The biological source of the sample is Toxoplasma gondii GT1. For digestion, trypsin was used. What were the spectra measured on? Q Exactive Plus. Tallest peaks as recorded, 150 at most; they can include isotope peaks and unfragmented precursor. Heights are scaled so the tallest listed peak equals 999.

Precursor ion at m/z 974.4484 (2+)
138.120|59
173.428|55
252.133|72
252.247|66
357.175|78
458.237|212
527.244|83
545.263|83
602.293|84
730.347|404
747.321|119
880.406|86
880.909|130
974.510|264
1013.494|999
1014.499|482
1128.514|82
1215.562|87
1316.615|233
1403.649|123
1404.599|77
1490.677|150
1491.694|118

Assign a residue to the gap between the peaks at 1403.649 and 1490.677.
The interval measures 87.028 and matches serine (S), residue mass 87.032.

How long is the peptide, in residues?
Residue count: 21.

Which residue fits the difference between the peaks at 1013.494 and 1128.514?
Observed 115.020, residue mass 115.027, matched to aspartate (D).

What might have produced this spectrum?
TSPTASSTSDPSVGAGSPGER
Chance of being right: 0.99
Also possible: none

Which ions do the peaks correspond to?
m/z 458.24: y4
m/z 602.29: y6
m/z 730.35: y8
m/z 1013.49: y11
m/z 1128.51: y12
m/z 1215.56: y13
m/z 1316.62: y14
m/z 880.41: y19^2
m/z 545.26: b6
m/z 1403.65: b16
m/z 1490.68: b17
m/z 527.24: b6-H2O
m/z 880.91: y19^2 isotope
m/z 1014.50: y11 isotope

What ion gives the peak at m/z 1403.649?
m/z 1403.649, ion b16, the first 16 residues (TSPTASSTSDPSVGAG), charge 1+.

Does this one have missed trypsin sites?
No site was missed.

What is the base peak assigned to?
At m/z 1013.494 the ion is y11, which denotes the last 11 residues (PSVGAGSPGER), charge 1+.

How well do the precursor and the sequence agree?
From the calculated m/z, 974.4481, an error of +0.3 ppm follows.